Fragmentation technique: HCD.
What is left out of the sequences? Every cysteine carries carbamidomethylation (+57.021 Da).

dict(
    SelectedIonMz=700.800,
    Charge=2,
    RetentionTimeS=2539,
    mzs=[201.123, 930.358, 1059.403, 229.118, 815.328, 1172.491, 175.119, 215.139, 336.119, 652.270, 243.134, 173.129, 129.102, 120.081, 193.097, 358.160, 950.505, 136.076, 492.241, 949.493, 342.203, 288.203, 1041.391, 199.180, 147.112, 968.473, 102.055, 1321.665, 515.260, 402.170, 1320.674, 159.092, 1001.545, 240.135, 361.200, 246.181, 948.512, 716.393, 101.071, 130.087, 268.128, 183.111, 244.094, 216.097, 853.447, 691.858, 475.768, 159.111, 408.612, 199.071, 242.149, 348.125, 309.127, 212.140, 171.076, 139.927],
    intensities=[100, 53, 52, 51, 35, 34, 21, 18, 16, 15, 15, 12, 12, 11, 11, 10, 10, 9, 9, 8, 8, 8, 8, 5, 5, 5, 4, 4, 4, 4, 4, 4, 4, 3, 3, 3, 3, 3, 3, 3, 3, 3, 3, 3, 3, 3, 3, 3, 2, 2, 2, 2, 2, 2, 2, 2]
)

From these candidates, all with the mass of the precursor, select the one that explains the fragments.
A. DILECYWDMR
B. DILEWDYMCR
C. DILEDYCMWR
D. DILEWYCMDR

C: DILEDYCMWR. Ion types: b and y; matched: 6 for A, 6 for B, 10 for C and 6 for D.

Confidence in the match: 99%
Assignments: 102.055 [imm(E)], 136.076 [imm(Y)], 159.092 [imm(W)], 175.119 [y1], 201.123 [a2], 215.139 [int(LE-CO)], 229.118 [b2], 243.134 [int(LE)], 342.203 [b3], 358.160 [int(LED)], 361.200 [y2], 492.241 [y3], 652.270 [y4], 815.328 [y5], 930.358 [y6], 1041.391 [y7-H2O], 1059.403 [y7], 1172.491 [y8]